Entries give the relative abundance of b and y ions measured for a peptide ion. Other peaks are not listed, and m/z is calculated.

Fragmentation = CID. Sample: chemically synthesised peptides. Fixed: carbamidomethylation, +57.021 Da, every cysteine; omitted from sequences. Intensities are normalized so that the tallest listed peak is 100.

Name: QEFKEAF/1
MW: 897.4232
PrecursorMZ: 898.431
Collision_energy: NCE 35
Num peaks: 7
405.177 14 b(3)
494.261 11 y(4)
533.272 12 b(4)
641.329 64 y(5)
662.314 21 b(5)
733.352 100 b(6)
770.372 7 y(6)

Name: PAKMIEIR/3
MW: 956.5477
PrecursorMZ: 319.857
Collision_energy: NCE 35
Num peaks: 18
169.097 8 b(2)
175.119 31 y(1)
209.126 5 y(3) 2+
214.620 7 b(4) 2+
265.668 9 y(4) 2+
271.162 99 b(5) 2+
288.203 72 y(2)
297.192 14 b(3)
331.189 8 y(5) 2+
335.683 7 b(6) 2+
392.225 8 b(7) 2+
395.236 30 y(6) 2+
417.246 85 y(3)
428.233 20 b(4)
430.755 100 y(7) 2+
530.330 22 y(4)
541.317 48 b(5)
661.370 9 y(5)

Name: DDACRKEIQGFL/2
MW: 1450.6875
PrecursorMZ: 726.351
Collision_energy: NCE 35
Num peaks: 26
231.061 2 b(2)
279.170 4 y(2)
302.098 3 b(3)
373.666 1 b(6) 2+
417.740 2 y(7) 2+
438.187 4 b(7) 2+
462.129 3 b(4)
464.250 7 y(4)
494.729 4 b(8) 2+
495.790 2 y(8) 2+
558.759 13 b(9) 2+
575.805 4 y(9) 2+
577.334 6 y(5)
587.269 7 b(10) 2+
611.324 100 y(10) 2+
618.230 10 b(5)
660.804 38 b(11) 2+
668.838 58 y(11) 2+
706.377 1 y(6)
746.325 13 b(6)
834.472 4 y(7)
875.368 17 b(7)
988.452 33 b(8)
990.573 3 y(8)
1116.510 8 b(9)
1173.532 3 b(10)

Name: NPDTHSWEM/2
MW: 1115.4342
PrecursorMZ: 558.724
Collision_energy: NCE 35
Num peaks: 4
484.199 100 b(8) 2+
501.703 60 y(8) 2+
838.348 20 b(7)
967.390 40 b(8)

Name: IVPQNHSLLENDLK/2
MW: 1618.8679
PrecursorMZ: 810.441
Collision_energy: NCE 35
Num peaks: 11
260.197 1 y(2)
489.267 1 y(4)
618.309 1 y(5)
704.365 100 y(12) 2+
753.899 2 y(13) 2+
931.509 2 y(8)
1068.568 2 y(9)
1131.616 1 b(10)
1182.611 2 y(10)
1360.686 3 b(12)
1407.723 4 y(12)

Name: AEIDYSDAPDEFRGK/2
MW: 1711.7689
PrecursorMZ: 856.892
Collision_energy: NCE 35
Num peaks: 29
314.171 2 b(3)
360.235 2 y(3)
424.717 2 y(7) 2+
429.198 7 b(4)
460.235 2 y(8) 2+
507.304 15 y(4)
517.749 1 y(9) 2+
561.265 2 y(10) 2+
592.261 10 b(5)
636.346 38 y(5)
642.796 45 y(11) 2+
679.293 4 b(6)
700.310 22 y(12) 2+
751.373 6 y(6)
756.852 55 y(13) 2+
794.320 25 b(7)
821.373 5 y(14) 2+
848.426 68 y(7)
865.357 7 b(8)
919.463 100 y(8)
1034.490 25 y(9)
1077.437 7 b(10)
1121.522 46 y(10)
1206.480 4 b(11)
1284.585 20 y(11)
1399.612 11 y(12)
1509.649 3 b(13)
1512.697 2 y(13)
1566.671 1 b(14)